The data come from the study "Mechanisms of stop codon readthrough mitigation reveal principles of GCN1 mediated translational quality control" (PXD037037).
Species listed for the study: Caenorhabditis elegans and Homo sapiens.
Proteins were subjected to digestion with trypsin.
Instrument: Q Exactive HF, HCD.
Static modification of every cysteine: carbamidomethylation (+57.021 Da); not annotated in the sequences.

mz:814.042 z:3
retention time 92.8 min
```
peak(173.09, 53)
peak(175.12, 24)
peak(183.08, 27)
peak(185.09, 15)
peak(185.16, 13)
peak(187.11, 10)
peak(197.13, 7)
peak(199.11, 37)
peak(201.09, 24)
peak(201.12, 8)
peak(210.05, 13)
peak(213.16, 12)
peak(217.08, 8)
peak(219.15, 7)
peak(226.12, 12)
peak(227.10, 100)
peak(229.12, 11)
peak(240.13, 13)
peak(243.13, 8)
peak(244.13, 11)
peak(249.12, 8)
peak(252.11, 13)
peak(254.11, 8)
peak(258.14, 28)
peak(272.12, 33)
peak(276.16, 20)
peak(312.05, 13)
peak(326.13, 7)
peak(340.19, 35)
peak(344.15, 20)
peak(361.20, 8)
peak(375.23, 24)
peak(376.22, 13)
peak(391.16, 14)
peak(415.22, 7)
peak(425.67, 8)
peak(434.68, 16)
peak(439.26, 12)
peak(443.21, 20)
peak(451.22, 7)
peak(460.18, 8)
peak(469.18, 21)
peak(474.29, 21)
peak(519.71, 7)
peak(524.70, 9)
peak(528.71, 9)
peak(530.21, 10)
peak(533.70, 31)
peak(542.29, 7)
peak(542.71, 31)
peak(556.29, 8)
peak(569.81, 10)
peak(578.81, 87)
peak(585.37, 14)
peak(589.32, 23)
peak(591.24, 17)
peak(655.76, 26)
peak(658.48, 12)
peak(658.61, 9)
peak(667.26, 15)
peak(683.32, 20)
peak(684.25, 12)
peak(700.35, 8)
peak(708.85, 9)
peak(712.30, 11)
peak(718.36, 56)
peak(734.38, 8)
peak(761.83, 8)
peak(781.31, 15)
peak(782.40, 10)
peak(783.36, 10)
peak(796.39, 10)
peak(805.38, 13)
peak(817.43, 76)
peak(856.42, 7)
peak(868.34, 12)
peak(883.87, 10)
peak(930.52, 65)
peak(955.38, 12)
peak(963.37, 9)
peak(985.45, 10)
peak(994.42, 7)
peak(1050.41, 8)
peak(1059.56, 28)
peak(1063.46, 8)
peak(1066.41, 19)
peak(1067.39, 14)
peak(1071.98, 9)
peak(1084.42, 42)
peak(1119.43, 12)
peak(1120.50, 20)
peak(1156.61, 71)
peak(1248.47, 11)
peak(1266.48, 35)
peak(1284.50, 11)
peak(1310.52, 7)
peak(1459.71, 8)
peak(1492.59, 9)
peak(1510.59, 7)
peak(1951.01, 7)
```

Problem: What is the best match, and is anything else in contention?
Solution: EAPSSEEHNSSEPEIVEDVVEK
Match probability: 99%

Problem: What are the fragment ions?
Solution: a2 at 173.09, b2-18 at 183.08, int. PS at 185.09, int. IV-28 at 185.16, int. EP-28 at 199.11, b2 at 201.09, int. VE-28 at 201.12, int. IV at 213.16, int. SE at 217.08, int. EP at 227.10, int. VE at 229.12, int. EI at 243.13, int. HN at 252.11, int. PSS-18 at 254.11, y2-18 at 258.14, int. PSS at 272.12, y2 at 276.16, int. VED-18 at 326.13, int. PEI at 340.19, int. VED at 344.15, y3 at 375.23, int. PEIV at 439.26, int. VEDV at 443.21, y4 at 474.29, int. PSSEE at 530.21, y10-18(2+) at 569.81, y10(2+) at 578.81, y5 at 589.32, int. PSSEEH at 667.26, int. PEIVED at 683.32, y6-18 at 700.35, y6 at 718.36, y7 at 817.43, y8 at 930.52, b9-18 at 963.37, b10-18 at 1050.41, y9 at 1059.56, y19-17(2+) at 1063.46, y19(2+) at 1071.98, y20(2+) at 1120.50, y10 at 1156.61, b12-18 at 1266.48, b12 at 1284.50, y13 at 1459.71, b14-18 at 1492.59, b14 at 1510.59

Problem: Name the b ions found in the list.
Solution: b2, b12 and b14.

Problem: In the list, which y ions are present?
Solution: y2, y3, y4, y5, y6, y7, y8, y9, y10, y13, y19 and y20.